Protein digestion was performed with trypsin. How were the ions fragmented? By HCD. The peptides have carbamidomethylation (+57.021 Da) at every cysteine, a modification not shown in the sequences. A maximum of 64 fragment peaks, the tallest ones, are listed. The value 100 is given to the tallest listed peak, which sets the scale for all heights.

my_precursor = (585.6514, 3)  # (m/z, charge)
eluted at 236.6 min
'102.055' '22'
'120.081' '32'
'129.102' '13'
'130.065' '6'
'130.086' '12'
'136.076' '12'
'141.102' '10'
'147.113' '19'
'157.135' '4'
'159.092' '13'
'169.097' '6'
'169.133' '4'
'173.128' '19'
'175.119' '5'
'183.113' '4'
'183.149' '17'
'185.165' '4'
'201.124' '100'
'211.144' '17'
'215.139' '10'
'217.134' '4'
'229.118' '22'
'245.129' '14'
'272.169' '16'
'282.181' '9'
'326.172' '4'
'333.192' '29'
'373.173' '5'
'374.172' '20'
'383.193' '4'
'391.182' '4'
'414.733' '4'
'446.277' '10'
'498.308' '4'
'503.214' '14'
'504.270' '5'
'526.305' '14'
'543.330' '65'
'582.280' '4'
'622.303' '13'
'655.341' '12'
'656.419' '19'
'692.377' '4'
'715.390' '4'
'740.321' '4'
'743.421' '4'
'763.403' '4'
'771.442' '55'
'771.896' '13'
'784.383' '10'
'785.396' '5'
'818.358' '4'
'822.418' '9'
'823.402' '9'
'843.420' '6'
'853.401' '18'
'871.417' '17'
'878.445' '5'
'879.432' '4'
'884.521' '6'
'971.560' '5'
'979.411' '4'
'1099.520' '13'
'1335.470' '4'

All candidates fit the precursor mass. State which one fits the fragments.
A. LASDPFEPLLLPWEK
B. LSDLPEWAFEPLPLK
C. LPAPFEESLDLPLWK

LPAPFEESLDLPLWK, choice C. Number of matched b and y ions: 2 for A, 3 for B and 16 for C.

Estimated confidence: firm
Assigned peaks:
102.06,Imm-E
120.08,Imm-F
129.10,y1-H2O
130.09,y1-NH3
141.10,internal PA-CO
147.11,y1
159.09,Imm-W
169.10,internal PA
173.13,internal SL-CO
183.11,internal SL-H2O
183.15,a2
201.12,internal SL
211.14,b2
217.13,internal PF-CO
229.12,internal LD
245.13,internal PF
272.17,y4++
282.18,b3
326.17,internal DLP
333.19,y2
374.17,internal PFE
446.28,y3
498.31,a5
503.21,internal PFEE
526.31,b5
543.33,y4
655.34,b6
656.42,y5
771.44,y6
784.38,b7
843.42,a8
853.40,b8-H2O
871.42,b8
884.52,y7
971.56,y8
1099.52,b10